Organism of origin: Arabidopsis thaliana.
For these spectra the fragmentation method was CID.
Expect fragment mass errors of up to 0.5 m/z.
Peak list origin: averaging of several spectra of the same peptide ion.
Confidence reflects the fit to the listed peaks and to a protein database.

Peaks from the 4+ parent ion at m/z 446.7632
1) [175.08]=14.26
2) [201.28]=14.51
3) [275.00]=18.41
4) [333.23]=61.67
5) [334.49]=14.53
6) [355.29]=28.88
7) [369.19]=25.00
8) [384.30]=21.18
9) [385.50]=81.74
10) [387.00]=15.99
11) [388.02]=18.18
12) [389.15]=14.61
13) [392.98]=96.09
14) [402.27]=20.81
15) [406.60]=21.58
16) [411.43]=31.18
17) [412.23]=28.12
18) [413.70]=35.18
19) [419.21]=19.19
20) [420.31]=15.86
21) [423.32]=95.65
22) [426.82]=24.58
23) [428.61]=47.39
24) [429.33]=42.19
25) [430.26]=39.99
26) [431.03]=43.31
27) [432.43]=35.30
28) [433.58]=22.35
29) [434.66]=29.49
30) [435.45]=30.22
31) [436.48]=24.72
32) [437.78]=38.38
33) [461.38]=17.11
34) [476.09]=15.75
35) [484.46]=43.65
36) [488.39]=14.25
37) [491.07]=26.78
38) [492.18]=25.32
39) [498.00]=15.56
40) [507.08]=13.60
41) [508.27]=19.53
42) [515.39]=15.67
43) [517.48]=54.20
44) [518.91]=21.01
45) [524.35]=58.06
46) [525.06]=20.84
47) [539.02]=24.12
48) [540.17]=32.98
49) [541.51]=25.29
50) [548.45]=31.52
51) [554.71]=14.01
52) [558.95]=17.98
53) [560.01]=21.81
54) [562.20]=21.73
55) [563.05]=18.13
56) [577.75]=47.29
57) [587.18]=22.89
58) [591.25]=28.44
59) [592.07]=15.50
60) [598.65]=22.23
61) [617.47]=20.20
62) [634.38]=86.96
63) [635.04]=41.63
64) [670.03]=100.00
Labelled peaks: b6^2 at 670.03, b5^2 at 634.38, y3 at 333.23, y9^2 at 524.35, y5 at 517.48, b3^2 at 498.00, y1 at 175.08
Proposed sequence: (+304.21)-K(+304.21)EQC(+57.02)LALGTR
Reliability: near certain
Molecular formula: C62[13C]14H134N22[15N]2O22S; Calculated monoisotopic mass: 1783.0236 Da; Backbone bonds with an ion: 6 of 9; Residues whose order the peaks leave open: E2-Q3, C4-L5, G8-T9